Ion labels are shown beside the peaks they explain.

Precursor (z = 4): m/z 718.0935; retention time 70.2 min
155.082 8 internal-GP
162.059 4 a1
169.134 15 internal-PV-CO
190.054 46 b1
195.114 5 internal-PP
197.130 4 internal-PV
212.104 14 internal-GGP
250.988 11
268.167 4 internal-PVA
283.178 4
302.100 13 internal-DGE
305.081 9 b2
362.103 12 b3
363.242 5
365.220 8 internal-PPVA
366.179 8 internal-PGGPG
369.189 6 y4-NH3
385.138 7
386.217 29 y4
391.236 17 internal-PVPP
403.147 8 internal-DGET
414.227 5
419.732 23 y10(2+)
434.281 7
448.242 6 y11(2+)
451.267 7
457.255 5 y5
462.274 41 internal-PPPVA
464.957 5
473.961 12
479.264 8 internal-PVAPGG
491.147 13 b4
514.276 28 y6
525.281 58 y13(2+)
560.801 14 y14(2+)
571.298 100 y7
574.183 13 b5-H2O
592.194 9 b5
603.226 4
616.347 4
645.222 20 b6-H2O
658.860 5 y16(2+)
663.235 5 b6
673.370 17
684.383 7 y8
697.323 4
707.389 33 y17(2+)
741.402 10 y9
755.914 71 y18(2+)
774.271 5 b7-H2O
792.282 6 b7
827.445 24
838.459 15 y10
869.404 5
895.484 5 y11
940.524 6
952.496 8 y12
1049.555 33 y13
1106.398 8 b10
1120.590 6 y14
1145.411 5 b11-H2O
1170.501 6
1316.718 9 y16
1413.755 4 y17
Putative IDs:
* (+42.01)-M(+15.99)DGETAEEQGGPVPPPVAPGGPGLGGAPGGR | confident, 99%
Chemical formula: C121H189N35O44S | Monoisotopic mass: 2868.3348 Da | Precursor mass error: +3.5 ppm | Protein: MAP kinase-activated protein kinase 3 (MAPKAPK3, Q16644) | Organism: Homo sapiens | Measured neutral mass: 2868.345 Da | Order taken from the database: E8-G10, G11-V13, P16-V17, P28-R31

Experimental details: The sample is from Homo sapiens. Protease used: trypsin. The method of fragmentation was HCD.